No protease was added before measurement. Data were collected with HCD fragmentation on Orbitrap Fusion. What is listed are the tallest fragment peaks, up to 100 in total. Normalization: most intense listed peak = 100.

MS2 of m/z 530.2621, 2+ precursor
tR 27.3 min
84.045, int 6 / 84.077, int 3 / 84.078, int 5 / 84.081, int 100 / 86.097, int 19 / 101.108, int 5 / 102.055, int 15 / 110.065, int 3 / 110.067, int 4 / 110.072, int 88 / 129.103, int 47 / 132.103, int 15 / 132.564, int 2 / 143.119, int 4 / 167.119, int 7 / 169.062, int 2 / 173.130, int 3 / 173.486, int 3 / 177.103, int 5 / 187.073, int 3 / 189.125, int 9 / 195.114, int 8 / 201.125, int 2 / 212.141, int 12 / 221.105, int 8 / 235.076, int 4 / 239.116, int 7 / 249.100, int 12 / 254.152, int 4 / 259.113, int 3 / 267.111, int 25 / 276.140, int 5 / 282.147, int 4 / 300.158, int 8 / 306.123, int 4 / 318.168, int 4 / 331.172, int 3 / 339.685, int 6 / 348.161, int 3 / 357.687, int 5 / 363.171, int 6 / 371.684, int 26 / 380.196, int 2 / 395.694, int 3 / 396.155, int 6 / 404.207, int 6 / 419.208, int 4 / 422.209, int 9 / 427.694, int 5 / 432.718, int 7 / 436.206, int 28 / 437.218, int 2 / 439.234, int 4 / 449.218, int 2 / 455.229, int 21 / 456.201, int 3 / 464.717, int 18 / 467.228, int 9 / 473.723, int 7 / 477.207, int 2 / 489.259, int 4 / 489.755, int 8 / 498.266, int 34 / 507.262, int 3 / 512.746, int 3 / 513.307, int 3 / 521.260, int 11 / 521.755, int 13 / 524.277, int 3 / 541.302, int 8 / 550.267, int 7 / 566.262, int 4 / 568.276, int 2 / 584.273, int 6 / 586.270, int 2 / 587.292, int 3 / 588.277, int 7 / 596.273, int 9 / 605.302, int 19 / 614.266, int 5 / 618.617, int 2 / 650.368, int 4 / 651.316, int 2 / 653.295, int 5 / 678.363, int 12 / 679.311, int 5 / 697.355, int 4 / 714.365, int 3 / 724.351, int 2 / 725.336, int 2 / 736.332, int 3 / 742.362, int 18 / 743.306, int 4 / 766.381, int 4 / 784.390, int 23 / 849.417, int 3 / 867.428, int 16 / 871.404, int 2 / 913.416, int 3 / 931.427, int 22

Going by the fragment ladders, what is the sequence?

The precursor, m/z 530.2621 with charge state 2+, has neutral mass 1058.510 Da.

y ions, from the C-terminus, starting at water plus a proton (19.018):
y1 132.103: +113.085 = L/I
y2 189.125: +57.022 = G
y3 318.168: +129.043 = E
y4 455.229: +137.061 = H
y5 584.273: +129.044 = E
y6 697.355: +113.082 = L/I
y7 784.390: +87.035 = S
y8 931.427: +147.037 = M(+15.99)
Last y ion to MH+: 128.09 = K

From the N-terminus, the b series, with one proton (1.007) as its origin:
b2 276.140: +275.133 = maybe F + Q, or K + M(+15.99); order not shown
b3 363.171: +87.031 = S
b5 605.302: +242.131 = maybe E + L/I, or K + N; order not shown
b6 742.362: +137.060 = H
b7 871.404: +129.042 = E
Subtract the last b ion from the whole peptide (MH+, less water): 170.10 = maybe A + V, or G + L/I; order not shown

It matches KM[+15.9949]SLEHEGL, which is 1058.507 Da by calculation. The mass differences alone cannot distinguish L from I.

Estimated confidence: firm, 99%
Annotated peaks: E-18 immonium (84.045), K-17 immonium (84.081), L/I immonium (86.097), a1 (101.108), E immonium (102.055), H immonium (110.072), y1 (132.103), int EG-18 (169.062), int SL-28 (173.130), int EG (187.073), y2 (189.125), int SL (201.125), b2-64 (212.141), int M[+15.9949]S (235.076), int EH-28 (239.116), int EH-18 (249.100), b2-17 (259.113), int EH (267.111), b2 (276.140), y3-18 (300.158), y3 (318.168), int M[+15.9949]SL (348.161), b3 (363.171), b6(2+) (371.684), int LEH (380.196), int EHE (396.155), b7-17(2+) (427.694), b7(2+) (436.206), y4-18 (437.218), y4 (455.229), b8-17(2+) (456.201), b8(2+) (464.717), int SLEH (467.228), int M[+15.9949]SLE (477.207), p-64(2+) (498.266), p-18(2+) (521.260), p-17(2+) (521.755), b5-64 (541.302), y5-18 (566.262), y5 (584.273), b5-18 (587.292), b5-17 (588.277), b5 (605.302), b6-64 (678.363), y6 (697.355), a6 (714.365), b6-18 (724.351), b6-17 (725.336), b6 (742.362), y7-18 (766.381), y7 (784.390), y8-64 (867.428), b7 (871.404), y8-18 (913.416), y8 (931.427)